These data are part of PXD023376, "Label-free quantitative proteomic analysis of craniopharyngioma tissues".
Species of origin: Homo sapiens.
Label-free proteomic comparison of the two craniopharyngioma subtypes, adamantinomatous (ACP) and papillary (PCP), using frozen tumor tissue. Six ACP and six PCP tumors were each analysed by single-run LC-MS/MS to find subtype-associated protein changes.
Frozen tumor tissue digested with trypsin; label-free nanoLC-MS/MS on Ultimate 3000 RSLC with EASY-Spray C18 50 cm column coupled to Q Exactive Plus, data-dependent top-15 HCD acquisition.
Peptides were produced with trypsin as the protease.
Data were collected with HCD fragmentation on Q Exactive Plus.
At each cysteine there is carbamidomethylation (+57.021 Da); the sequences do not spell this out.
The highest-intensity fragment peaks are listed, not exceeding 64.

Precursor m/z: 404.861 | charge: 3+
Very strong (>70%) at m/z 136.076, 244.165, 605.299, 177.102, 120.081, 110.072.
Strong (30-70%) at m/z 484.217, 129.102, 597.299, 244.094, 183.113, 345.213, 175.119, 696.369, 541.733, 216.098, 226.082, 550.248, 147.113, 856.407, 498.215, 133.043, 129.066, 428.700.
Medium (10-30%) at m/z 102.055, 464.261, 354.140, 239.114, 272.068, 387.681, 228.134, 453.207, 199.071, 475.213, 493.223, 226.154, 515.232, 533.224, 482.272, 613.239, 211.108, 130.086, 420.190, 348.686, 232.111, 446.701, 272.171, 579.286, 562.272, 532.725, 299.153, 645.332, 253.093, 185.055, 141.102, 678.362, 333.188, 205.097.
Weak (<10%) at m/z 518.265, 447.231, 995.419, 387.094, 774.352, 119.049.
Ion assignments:
- 147.11: y1 +K
- 244.17: y2 +P
- 345.21: y3 +T
- 482.27: y4 +H
- 597.30: y5 +D
- 299.15: y5 2+
- 696.37: y6 +V
- 348.69: y6 2+
- 856.41: y7 +C
- 428.70: y7 2+
- 493.22: y8 2+ +E
- 550.25: y9 2+ +N
- 228.13: b2 +LN
- 129.10: y1-H2O
- 130.09: y1-NH3
- 226.15: y2-H2O
- 464.26: y4-H2O
- 579.29: y5-H2O
- 678.36: y6-H2O
- 420.19: y7-NH3 2+
- 484.22: y8-H2O 2+
- 541.73: y9-NH3 2+
- 211.11: b2-NH3
- 354.14: internal DHT
- 453.21: internal VDHT
- 102.06: immonium E
- 110.07: immonium H
- 133.04: immonium C(cam)
Putative peptide: LNECVDHTPK 0.99
Formula: C50H81N15O18S; Matched intensity: 49%; Backbone bonds with an ion: 9 of 9; Protein: Glutathione S-transferase omega-1 (GSTO1, P78417); Position in protein: 189-198; Organism: Homo sapiens
Another precursor seems to contribute: GFSANSAR, 2+, precursor 405.20. Ions: y1 175.12, b2 205.10, y3 333.19, y4 447.23, y5 518.27, y6 605.30